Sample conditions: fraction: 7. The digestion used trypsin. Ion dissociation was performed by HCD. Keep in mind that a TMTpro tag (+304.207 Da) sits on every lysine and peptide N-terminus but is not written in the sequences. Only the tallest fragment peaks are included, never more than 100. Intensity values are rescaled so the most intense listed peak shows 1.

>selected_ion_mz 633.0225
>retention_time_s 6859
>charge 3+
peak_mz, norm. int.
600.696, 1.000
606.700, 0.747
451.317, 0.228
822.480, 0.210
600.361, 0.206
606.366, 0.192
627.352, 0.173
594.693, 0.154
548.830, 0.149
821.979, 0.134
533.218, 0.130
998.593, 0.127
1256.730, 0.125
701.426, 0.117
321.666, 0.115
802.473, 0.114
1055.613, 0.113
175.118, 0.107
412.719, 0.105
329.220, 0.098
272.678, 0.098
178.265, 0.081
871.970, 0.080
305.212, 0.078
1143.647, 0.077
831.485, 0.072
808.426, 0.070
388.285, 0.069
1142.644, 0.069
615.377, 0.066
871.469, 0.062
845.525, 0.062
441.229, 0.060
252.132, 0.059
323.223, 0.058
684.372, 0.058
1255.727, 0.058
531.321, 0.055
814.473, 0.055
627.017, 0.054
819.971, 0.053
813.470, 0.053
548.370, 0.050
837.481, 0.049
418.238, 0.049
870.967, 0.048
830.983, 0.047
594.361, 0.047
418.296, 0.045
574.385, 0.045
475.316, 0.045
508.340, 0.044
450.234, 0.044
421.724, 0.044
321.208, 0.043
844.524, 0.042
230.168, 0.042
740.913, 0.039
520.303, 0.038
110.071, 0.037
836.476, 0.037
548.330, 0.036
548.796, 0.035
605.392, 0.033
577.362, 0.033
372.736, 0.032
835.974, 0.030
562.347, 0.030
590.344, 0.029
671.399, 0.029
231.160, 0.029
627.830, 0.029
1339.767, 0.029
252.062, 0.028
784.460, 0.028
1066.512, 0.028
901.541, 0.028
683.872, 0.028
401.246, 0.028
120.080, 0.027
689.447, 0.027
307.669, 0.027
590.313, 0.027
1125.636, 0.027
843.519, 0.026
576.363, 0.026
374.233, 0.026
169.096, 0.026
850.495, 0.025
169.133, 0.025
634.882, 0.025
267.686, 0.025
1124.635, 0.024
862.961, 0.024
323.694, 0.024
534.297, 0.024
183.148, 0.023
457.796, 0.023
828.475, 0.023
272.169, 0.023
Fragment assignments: p-H3PO4 3+ (600.36), y10 (998.59), y7 (701.43), b2 2+ (321.67), y8 (802.47), y11 (1055.61), y1 (175.12), b4-H2O 2+ (412.72), b3-H3PO4 2+ (329.22), b2-H3PO4 2+ (272.68), intact tag (305.21), y12 iso1 (1143.65), y12 (1142.64), b5-H2O 2+ (441.23), y13 (1255.73), y5 (531.32), p-H2O 3+ (627.02), y4 (418.24), b5 2+ (450.23), b4 2+ (421.72), b4-H3PO4 2+ (372.74), b1 2+ (231.16), y8-H2O (784.46), y9 (901.54), b10 2+ (683.87), b5-H3PO4 2+ (401.25), y12-H2O iso1 (1125.64), b10-H3PO4 2+ (634.88), y12-H2O (1124.64)
Best match: RT[+79.9663]LSGPVTGLLATAR [99%]
Modified residues: phosphorylation on T2 | Elemental formula: C73[13C]7H143N22[15N]2O26P | Calculated monoisotopic mass: 1896.0519 Da | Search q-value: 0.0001 | Observed mass: 1896.046 Da